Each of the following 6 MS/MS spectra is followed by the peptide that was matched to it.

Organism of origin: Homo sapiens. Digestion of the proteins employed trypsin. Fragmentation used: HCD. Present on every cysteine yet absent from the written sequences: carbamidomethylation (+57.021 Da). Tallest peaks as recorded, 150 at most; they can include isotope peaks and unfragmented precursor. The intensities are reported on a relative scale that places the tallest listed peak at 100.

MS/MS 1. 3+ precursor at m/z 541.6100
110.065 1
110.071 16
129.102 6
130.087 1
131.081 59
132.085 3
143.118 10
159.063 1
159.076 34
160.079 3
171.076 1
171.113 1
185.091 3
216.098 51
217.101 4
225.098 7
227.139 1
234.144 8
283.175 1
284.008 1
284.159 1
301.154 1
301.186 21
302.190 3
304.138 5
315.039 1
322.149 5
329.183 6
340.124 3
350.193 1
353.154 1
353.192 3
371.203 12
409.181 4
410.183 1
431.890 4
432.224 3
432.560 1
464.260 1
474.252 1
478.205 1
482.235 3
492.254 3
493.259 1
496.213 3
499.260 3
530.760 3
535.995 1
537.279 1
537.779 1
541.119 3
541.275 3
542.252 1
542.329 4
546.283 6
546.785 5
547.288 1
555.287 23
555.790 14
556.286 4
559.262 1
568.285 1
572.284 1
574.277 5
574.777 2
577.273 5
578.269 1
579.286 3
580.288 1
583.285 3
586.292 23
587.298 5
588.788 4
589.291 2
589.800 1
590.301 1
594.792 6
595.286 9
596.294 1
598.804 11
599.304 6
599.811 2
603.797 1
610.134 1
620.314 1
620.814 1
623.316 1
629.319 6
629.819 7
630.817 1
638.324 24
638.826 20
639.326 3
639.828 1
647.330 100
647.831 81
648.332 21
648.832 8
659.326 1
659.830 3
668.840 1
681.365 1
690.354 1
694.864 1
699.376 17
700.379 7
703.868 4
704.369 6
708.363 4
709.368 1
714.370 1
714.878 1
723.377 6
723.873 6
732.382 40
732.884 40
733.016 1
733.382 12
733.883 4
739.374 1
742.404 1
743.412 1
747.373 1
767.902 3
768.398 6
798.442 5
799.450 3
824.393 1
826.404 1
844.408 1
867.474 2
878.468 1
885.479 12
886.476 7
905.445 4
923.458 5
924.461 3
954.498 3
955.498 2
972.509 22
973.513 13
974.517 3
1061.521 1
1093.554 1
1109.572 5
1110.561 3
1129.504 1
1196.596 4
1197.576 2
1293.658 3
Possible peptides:
#1 SAGLPSHSSVISQHSK as its M+1 isotope - 0.90
PTMs: none
Formula: C68H112N22O24
Organism: Homo sapiens
Measured neutral mass: 1621.808 Da (M+1 peak)
Interpreted peaks: 647.330 is y12^2+, 647.831 is y12^2+ iso1, 131.081 is a2, 216.098 is b3, 732.382 is y14^2+, 732.884 is y14^2+ iso1, 159.076 is b2, 638.324 is y12-H2O^2+, 586.292 is y5, 555.287 is y10^2+, 972.509 is y9, 648.332 is y12^2+ iso2, 301.186 is a4, 638.826 is y12-H2O^2+ iso1, 699.376 is y6, 110.071 is H immonium, 555.790 is y10^2+ iso1, 973.513 is y9 iso1, 885.479 is y8, 733.382 is y14^2+ iso2, 371.203 is y3, 598.804 is y11^2+, 143.118 is int. GL-CO, 595.286 is int. PSHSSV, 648.832 is y12^2+ iso3, 234.144 is y2, 886.476 is y8 iso1, 700.379 is y6 iso1, 225.098 is int. SH, 704.369 is y13^2+ iso1, 723.377 is y14-H2O^2+, 723.873 is y14-H2O^2+ iso1, 546.283 is y10-H2O^2+, 599.304 is y11^2+ iso1, 129.102 is y1-H2O, 329.183 is b4, 768.398 is y15^2+ iso1, 546.785 is y10-H2O^2+ iso1, 798.442 is y7, 923.458 is b10, 587.298 is y5 iso1, 304.138 is int. PSH-H2O, 322.149 is int. PSH, 1109.572 is y10, 1196.596 is y11, 556.286 is y10^2+ iso2, 409.181 is int. PSHS, 905.445 is b10-H2O, 733.883 is y14^2+ iso3, 703.868 is y13^2+, 217.101 is b3 iso1, 924.461 is b10 iso1, 482.235 is y4-NH3, 799.450 is y7 iso1, 974.517 is y9 iso2, 496.213 is int. PSHSS, 302.190 is a4 iso1, 353.192 is y3-H2O, 499.260 is y4, 132.085 is a2 iso1, 767.902 is y15^2+, 1293.658 is y12, 160.079 is b2 iso1, 954.498 is y9-H2O, 639.326 is y12-H2O^2+ iso2, 185.091 is int. PS, 599.811 is y11^2+ iso2, 867.474 is y8-H2O, 955.498 is y9-H2O iso1, 824.393 is b9, 589.800 is y11-H2O^2+, 639.828 is y12-H2O^2+ iso3, 596.294 is int. PSHSSV iso1, 350.193 is y6^2+, 590.301 is y11-H2O^2+ iso1, 353.154 is int. SQH, 547.288 is y10-H2O^2+ iso2, 694.864 is y13-H2O^2+, 681.365 is y6-H2O, 568.285 is y5-H2O, 410.183 is int. PSHS iso1, 171.113 is int. GL, 130.087 is y1-NH3

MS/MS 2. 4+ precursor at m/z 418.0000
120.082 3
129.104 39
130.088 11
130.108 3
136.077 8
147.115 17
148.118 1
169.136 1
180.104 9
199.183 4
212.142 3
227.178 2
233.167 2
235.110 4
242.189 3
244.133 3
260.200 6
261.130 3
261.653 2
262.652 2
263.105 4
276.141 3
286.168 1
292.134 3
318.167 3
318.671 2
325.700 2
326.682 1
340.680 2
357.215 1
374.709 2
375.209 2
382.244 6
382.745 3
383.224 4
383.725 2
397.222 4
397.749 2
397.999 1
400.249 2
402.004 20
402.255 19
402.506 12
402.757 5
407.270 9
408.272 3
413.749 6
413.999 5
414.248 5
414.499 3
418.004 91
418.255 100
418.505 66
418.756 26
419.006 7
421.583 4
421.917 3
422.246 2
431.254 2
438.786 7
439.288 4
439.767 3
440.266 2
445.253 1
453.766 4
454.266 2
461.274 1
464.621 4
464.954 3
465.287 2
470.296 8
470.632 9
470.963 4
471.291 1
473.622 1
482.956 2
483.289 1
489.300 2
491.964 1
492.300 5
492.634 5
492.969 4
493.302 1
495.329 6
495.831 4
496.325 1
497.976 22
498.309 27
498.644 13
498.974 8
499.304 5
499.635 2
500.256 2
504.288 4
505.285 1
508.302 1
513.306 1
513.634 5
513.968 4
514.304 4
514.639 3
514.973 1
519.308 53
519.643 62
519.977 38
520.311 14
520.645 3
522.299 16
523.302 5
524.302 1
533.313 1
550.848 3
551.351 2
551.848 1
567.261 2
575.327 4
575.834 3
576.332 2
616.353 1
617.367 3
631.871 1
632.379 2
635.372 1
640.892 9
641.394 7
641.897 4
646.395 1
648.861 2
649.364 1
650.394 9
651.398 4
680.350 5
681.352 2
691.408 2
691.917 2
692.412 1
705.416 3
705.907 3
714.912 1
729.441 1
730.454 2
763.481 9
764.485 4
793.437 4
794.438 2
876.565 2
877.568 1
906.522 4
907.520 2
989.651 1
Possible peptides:
#1 IM(ox)KYQLLLKDFLK - 0.99
PTMs: oxidation on M2
Formula: C80H133N17O19S
Measured neutral mass: 1667.971 Da
Interpreted peaks: 418.255 is p^4+ iso1, 418.004 is p^4+, 418.505 is p^4+ iso2, 519.643 is y12^3+ iso1, 519.308 is y12^3+, 129.104 is y1-H2O, 519.977 is y12^3+ iso2, 418.756 is p^4+ iso3, 402.004 is p-CH4SO^4+, 402.255 is p-CH4SO^4+ iso1, 147.115 is y1, 522.299 is y4, 520.311 is y12^3+ iso3, 402.506 is p-CH4SO^4+ iso2, 130.088 is y1-NH3, 407.270 is y3, 763.481 is y6, 640.892 is y10^2+, 470.632 is y11^3+ iso1, 650.394 is y5, 136.077 is Y immonium, 470.296 is y11^3+, 641.394 is y10^2+ iso1, 438.786 is y7^2+, 382.244 is y6^2+, 413.749 is p-NH3^4+, 495.329 is y8^2+, 260.200 is y2, 523.302 is y4 iso1, 680.350 is b5, 402.757 is p-CH4SO^4+ iso3, 413.999 is p-NH3^4+ iso1, 414.248 is p-NH3^4+ iso2, 453.766 is b7^2+, 793.437 is b6, 764.485 is y6 iso1, 906.522 is b7, 199.183 is int. LL-CO, 439.288 is y7^2+ iso1, 421.583 is b10^3+, 263.105 is int. DF, 495.831 is y8^2+ iso1, 397.222 is b6^2+, 504.288 is y4-H2O, 470.963 is y11^3+ iso2, 235.110 is int. DF-CO, 651.398 is y5 iso1, 641.897 is y10^2+ iso2, 408.272 is y3 iso1, 261.130 is b2, 550.848 is y9-NH3^2+, 421.917 is b10^3+ iso1, 382.745 is y6^2+ iso1, 292.134 is int. YQ, 242.189 is y2-H2O, 120.082 is F immonium, 414.499 is p-NH3^4+ iso3, 130.108 is y1-H2O iso1, 276.141 is int. M(ox)K, 244.133 is int. KD, 876.565 is y7, 794.438 is b6 iso1, 907.520 is b7 iso1, 325.700 is y5^2+, 227.178 is int. LL, 632.379 is y5-H2O, 454.266 is b7^2+ iso1, 261.653 is y4^2+, 340.680 is b5^2+, 681.352 is b5 iso1, 551.351 is y9-NH3^2+ iso1, 445.253 is b7-NH3^2+, 508.302 is b12^3+, 631.871 is b10^2+, 877.568 is y7 iso1, 357.215 is int. LKD, 729.441 is b6-CH4SO, 616.353 is b5-CH4SO, 524.302 is y4 iso2, 551.848 is y9-NH3^2+ iso2, 148.118 is y1 iso1, 533.313 is int. KYQL, 989.651 is y8

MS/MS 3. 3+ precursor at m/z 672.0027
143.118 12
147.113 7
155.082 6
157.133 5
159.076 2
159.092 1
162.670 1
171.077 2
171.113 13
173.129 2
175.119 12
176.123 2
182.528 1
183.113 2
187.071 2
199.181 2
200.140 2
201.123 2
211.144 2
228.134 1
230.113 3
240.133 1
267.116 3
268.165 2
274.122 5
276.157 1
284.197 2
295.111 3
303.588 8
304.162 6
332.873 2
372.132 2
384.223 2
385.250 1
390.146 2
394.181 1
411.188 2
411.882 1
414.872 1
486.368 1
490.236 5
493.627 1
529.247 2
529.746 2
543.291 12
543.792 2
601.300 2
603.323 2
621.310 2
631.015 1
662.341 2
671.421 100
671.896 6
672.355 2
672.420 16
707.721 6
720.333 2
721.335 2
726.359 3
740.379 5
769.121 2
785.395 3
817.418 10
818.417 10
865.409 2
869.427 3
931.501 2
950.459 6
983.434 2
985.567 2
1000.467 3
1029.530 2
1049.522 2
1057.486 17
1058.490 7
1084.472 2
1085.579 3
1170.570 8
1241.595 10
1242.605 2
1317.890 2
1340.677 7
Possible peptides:
#1 VALCTQVALGMEHLSNNR as its M+1 isotope - 0.90
PTMs: only the fixed ones
Formula: C83H141N27O27S2
Organism: Homo sapiens
Measured neutral mass: 2012.986 Da (M+1 peak)
Interpreted peaks: 1057.486 is y9, 171.113 is b2, 143.118 is a2, 175.119 is y1, 1241.595 is y11, 1170.570 is y10, 1058.490 is y9 iso1, 1340.677 is y12, 740.379 is y6, 274.122 is int. LC, 490.236 is y4, 869.427 is y7, 230.113 is int. TQ, 726.359 is y13-NH3^2+, 785.395 is y14^2+, 1000.467 is y8, 983.434 is y8-NH3, 529.247 is y9^2+, 865.409 is y15^2+, 603.323 is y5, 200.140 is int. QV-CO, 284.197 is b3, 173.129 is int. LS-CO, 1242.605 is y11 iso1, 529.746 is y9^2+ iso1, 621.310 is y11^2+, 201.123 is int. LS, 390.146 is int. CTQ, 176.123 is y1 iso1, 372.132 is int. CTQ-H2O, 183.113 is int. LS-H2O, 228.134 is int. QV

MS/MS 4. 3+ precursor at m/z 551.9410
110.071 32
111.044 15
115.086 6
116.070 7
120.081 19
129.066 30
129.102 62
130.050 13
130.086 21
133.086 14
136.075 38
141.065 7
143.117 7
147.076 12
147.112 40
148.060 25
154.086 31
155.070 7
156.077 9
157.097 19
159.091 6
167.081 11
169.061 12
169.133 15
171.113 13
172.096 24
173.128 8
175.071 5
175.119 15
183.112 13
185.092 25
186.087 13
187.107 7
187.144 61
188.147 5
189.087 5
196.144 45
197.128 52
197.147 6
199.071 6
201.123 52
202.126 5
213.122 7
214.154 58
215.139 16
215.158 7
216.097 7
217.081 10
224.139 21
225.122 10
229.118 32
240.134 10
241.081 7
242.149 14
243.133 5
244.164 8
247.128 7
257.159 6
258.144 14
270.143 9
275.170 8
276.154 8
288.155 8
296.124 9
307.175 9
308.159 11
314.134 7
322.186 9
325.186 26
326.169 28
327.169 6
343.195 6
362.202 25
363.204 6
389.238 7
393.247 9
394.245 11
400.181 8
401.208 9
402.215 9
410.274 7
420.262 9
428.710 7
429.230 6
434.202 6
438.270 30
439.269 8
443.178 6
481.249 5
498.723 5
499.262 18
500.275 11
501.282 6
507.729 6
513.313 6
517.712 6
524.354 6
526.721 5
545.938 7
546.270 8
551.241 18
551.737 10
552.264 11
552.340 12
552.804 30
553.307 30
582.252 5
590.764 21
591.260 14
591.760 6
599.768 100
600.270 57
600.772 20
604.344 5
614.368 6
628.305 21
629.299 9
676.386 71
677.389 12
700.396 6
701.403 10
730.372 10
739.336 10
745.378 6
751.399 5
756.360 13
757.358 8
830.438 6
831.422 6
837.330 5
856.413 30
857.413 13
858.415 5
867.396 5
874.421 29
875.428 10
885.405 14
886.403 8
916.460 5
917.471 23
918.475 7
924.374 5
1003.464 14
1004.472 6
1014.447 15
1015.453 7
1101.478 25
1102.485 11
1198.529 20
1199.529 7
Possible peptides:
#1 QITIPSQ(deam)EQEHSQK - 0.99
PTMs: deamidation on Q7
Formula: C69H112N20O27
Organism: Homo sapiens
Measured neutral mass: 1652.801 Da
Interpreted peaks: 599.768 is y10^2+, 129.102 is y1-H2O, 214.154 is a2, 600.270 is y10^2+ iso1, 147.112 is y1, 110.071 is H immonium, 438.270 is b4-H2O, 326.169 is b3-NH3, 325.186 is b3-H2O, 1101.478 is y9, 362.202 is y3, 130.086 is y1-NH3, 224.139 is b2-H2O, 590.764 is y10-H2O^2+, 628.305 is y5, 600.772 is y10^2+ iso2, 1198.529 is y10, 499.262 is y4, 1014.447 is y8, 242.149 is b2, 885.405 is y7, 258.144 is y2-NH3, 756.360 is y6, 1102.485 is y9 iso1, 225.122 is b2-NH3, 739.336 is y6-NH3, 296.124 is int. PSQ(deam)-H2O, 757.358 is y6 iso1, 546.270 is p-H2O^3+ iso1, 439.269 is b4-H2O iso1, 275.170 is y2, 886.403 is y7 iso1, 1199.529 is y10 iso1, 314.134 is int. PSQ(deam), 1015.453 is y8 iso1, 215.158 is a2 iso1, 545.938 is p-H2O^3+, 343.195 is b3, 507.729 is y8^2+, 363.204 is y3 iso1, 327.169 is b3-NH3 iso1, 257.159 is y2-H2O, 434.202 is y7-H2O^2+, 443.178 is int. PSQ(deam)E, 867.396 is y7-H2O, 498.723 is y8-H2O^2+, 751.399 is b7-H2O, 481.249 is y4-H2O

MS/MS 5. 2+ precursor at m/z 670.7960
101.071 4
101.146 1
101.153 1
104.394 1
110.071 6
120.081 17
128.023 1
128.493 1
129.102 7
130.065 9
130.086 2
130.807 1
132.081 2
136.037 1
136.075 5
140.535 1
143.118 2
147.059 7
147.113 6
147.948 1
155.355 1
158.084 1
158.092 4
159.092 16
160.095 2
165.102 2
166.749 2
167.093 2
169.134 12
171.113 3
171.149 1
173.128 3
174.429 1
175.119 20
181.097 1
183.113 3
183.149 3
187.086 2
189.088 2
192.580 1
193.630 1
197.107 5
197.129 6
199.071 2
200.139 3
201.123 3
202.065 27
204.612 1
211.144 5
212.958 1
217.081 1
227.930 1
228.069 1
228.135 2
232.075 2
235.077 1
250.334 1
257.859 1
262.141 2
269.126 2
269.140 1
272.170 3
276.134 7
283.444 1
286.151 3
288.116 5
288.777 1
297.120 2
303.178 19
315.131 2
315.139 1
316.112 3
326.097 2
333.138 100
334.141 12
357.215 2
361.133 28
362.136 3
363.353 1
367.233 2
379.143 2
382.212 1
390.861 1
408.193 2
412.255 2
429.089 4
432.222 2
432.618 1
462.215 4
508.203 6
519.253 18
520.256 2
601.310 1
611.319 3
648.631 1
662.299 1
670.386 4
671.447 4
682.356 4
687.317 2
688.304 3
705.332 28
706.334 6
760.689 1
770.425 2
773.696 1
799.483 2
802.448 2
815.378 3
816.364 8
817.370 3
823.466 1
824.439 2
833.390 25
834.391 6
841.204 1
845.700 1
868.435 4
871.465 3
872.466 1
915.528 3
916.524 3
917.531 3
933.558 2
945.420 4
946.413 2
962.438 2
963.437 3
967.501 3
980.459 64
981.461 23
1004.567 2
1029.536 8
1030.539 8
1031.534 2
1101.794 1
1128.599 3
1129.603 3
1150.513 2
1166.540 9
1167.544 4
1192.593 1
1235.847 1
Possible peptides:
#1 (carb)-MWFQWSEQR - 0.99
PTMs: carbamylation on the N-terminus
Formula: C61H81N17O16S
Organism: Homo sapiens
Measured neutral mass: 1339.577 Da
Interpreted peaks: 333.138 is a2, 980.459 is y7, 705.332 is y5, 361.133 is b2, 833.390 is y6, 981.461 is y7 iso1, 175.119 is y1, 303.178 is y2, 519.253 is y4, 120.081 is F immonium, 159.092 is W immonium, 334.141 is a2 iso1, 1166.540 is y8, 816.364 is y6-NH3, 147.059 is a1, 276.134 is int. FQ, 834.391 is y6 iso1, 706.334 is y5 iso1, 508.203 is b3, 158.092 is y1-NH3, 101.071 is Q immonium, 462.215 is int. WFQ, 1167.544 is y8 iso1, 286.151 is y2-NH3, 815.378 is y6-H2O, 362.136 is b2 iso1, 817.370 is y6-NH3 iso1, 963.437 is y7-NH3, 688.304 is y5-NH3, 160.095 is W immonium iso1, 432.222 is y3, 687.317 is y5-H2O, 520.256 is y4 iso1, 408.193 is y6-H2O^2+, 199.071 is int. SE-H2O, 189.088 is int. SE-CO, 217.081 is int. SE

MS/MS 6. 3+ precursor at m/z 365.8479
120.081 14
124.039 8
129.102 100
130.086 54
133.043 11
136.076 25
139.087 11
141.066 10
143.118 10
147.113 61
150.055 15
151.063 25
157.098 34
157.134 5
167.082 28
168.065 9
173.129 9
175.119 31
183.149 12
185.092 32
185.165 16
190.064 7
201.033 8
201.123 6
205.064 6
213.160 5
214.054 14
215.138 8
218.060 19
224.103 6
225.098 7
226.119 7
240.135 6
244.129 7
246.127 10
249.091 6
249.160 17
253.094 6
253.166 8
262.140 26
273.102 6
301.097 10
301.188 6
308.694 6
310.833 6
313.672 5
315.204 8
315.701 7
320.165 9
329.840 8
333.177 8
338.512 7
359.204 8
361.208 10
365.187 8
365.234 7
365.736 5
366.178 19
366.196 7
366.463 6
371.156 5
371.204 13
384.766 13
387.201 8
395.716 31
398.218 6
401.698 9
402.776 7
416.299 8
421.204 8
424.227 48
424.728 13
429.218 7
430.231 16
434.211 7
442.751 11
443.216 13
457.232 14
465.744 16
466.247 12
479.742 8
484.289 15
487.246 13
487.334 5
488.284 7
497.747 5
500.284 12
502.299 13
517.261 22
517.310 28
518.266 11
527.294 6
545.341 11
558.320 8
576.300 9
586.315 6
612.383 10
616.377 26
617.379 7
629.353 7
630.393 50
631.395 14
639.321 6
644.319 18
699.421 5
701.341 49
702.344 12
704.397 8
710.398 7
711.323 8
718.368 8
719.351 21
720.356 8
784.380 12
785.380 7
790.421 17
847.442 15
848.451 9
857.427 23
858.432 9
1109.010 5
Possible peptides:
#1 TM(ox)GCIRVDK - 0.99
PTMs: oxidation on M2
Formula: C43H78N14O15S2
Measured neutral mass: 1094.522 Da
Interpreted peaks: 129.102 is y1-H2O, 147.113 is y1, 130.086 is y1-NH3, 630.393 is y5, 424.227 is y7^2+, 185.092 is b2-CH4SO, 395.716 is y6^2+, 517.310 is y4, 262.140 is y2, 790.421 is y6, 465.744 is y8-CH4SO^2+, 847.442 is y7, 484.289 is int. IRVD, 631.395 is y5 iso1, 487.246 is int. GCIR, 424.728 is y7^2+ iso1, 371.204 is int. RVD, 500.284 is y4-NH3, 466.247 is y8-CH4SO^2+ iso1, 133.043 is C(cam) immonium, 612.383 is y5-H2O, 361.208 is y3, 848.451 is y7 iso1, 387.201 is y6-NH3^2+, 244.129 is y2-H2O, 315.701 is y5^2+, 249.091 is b2, 497.747 is y8^2+